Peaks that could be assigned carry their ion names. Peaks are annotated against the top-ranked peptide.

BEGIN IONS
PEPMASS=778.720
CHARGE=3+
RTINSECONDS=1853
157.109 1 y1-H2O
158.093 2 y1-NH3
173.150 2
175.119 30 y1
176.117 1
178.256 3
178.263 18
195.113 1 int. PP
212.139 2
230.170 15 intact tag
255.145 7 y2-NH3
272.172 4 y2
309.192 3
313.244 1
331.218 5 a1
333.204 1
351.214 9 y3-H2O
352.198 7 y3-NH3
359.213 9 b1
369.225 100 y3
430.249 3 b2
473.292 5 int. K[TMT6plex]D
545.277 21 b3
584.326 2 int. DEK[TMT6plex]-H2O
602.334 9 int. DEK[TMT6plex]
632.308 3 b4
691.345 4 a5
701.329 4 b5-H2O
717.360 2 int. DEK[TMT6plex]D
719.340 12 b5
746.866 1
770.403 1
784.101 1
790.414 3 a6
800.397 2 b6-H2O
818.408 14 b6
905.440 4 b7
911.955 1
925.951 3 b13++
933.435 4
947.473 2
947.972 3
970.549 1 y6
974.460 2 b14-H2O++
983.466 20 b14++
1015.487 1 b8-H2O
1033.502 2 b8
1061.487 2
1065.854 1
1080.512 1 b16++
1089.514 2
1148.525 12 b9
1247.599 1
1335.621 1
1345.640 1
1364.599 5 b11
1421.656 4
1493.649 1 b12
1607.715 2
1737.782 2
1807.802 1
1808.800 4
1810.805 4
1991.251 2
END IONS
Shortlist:
1) [TMT6plex]-EADSSVSQDTDEK[TMT6plex]DPPR (prob. 99%)
Elemental formula: C90[13C]8H158N24[15N]2O39
Bond coverage: 15 of 16
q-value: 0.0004
Protein: Splicing regulatory glutamine/lysine-rich protein 1 (Srek1, G3H4M8)
Position in protein: 568-584
Order not shown by the fragments: T10-D11

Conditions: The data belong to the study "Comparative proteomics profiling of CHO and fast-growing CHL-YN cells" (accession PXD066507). Sample from Cricetulus griseus. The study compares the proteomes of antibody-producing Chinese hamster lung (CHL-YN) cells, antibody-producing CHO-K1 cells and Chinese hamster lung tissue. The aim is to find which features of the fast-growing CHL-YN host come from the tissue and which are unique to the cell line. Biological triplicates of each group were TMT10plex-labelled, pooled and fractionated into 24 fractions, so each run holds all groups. Peptides were generated by digestion with trypsin. Spectra were recorded on Orbitrap Fusion Lumos using HCD fragmentation.